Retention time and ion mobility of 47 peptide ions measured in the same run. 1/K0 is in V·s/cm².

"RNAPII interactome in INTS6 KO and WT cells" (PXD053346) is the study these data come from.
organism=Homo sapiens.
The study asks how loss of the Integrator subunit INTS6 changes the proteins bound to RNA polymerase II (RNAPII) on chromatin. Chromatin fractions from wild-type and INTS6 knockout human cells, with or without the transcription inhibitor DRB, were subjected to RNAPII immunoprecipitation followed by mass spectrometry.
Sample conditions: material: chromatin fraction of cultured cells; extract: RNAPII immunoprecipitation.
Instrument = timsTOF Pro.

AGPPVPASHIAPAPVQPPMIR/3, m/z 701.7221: 26.6 min, 1/K0 0.844
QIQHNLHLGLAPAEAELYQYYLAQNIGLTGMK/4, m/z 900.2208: 41.5 min, 1/K0 0.978
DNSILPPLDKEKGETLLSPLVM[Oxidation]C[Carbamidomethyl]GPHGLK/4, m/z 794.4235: 32.9 min, 1/K0 1.022
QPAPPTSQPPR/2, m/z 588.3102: 9.7 min, 1/K0 0.847
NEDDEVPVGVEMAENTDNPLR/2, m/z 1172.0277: 30.9 min, 1/K0 1.216
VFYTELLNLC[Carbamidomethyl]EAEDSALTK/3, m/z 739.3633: 41.8 min, 1/K0 0.957
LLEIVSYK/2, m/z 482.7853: 26.0 min, 1/K0 0.808
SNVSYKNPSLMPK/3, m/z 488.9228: 15.6 min, 1/K0 0.776
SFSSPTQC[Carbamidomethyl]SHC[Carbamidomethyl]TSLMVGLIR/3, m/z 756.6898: 29.1 min, 1/K0 0.933
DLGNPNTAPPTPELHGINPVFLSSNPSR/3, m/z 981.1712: 33.3 min, 1/K0 0.997
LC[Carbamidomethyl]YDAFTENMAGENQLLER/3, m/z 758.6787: 33.4 min, 1/K0 0.920
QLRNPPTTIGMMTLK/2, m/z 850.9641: 25.1 min, 1/K0 1.065
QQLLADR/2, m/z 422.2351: 12.5 min, 1/K0 0.775
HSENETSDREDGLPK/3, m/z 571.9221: 7.8 min, 1/K0 0.825
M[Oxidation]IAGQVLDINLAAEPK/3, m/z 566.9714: 31.7 min, 1/K0 0.863
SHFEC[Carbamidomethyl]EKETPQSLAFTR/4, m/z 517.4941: 17.8 min, 1/K0 0.823
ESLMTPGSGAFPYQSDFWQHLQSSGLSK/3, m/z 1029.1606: 39.4 min, 1/K0 1.048
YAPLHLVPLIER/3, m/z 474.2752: 31.6 min, 1/K0 0.760
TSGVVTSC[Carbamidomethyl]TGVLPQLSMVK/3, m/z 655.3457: 32.5 min, 1/K0 0.904
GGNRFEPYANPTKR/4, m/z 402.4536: 11.8 min, 1/K0 0.731
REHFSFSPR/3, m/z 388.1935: 13.3 min, 1/K0 0.765
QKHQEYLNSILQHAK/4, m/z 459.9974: 18.2 min, 1/K0 0.779
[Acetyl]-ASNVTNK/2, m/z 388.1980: 7.9 min, 1/K0 0.718
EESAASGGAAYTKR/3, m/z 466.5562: 7.1 min, 1/K0 0.801
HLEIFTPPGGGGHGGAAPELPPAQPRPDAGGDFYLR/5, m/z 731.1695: 29.2 min, 1/K0 0.986
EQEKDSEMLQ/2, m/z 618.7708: 11.5 min, 1/K0 0.885
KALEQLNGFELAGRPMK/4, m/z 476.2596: 23.7 min, 1/K0 0.789
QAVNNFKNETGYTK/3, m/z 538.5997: 11.9 min, 1/K0 0.795
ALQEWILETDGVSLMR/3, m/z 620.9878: 41.3 min, 1/K0 0.900
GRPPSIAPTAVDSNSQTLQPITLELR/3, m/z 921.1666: 31.6 min, 1/K0 1.007
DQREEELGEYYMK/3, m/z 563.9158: 21.0 min, 1/K0 0.824
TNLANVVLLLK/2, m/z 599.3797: 39.7 min, 1/K0 0.894
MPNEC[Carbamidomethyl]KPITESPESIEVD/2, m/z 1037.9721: 23.4 min, 1/K0 1.108
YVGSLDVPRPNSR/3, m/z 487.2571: 17.3 min, 1/K0 0.801
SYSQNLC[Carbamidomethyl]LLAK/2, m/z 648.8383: 24.4 min, 1/K0 0.923
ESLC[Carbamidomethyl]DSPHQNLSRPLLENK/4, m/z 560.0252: 17.4 min, 1/K0 0.838
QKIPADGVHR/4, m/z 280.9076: 7.0 min, 1/K0 0.633
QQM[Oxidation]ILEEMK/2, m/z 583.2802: 18.9 min, 1/K0 0.909
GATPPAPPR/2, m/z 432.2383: 9.7 min, 1/K0 0.755
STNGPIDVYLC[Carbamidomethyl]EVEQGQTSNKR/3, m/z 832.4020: 30.6 min, 1/K0 1.010
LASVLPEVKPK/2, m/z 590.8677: 19.4 min, 1/K0 0.940
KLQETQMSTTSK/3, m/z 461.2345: 7.5 min, 1/K0 0.714
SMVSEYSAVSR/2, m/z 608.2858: 14.5 min, 1/K0 0.858
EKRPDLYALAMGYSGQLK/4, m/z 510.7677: 30.6 min, 1/K0 0.815
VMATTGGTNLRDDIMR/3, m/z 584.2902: 20.7 min, 1/K0 0.832
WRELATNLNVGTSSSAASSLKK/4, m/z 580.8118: 21.1 min, 1/K0 0.876
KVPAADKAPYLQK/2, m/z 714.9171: 11.6 min, 1/K0 0.974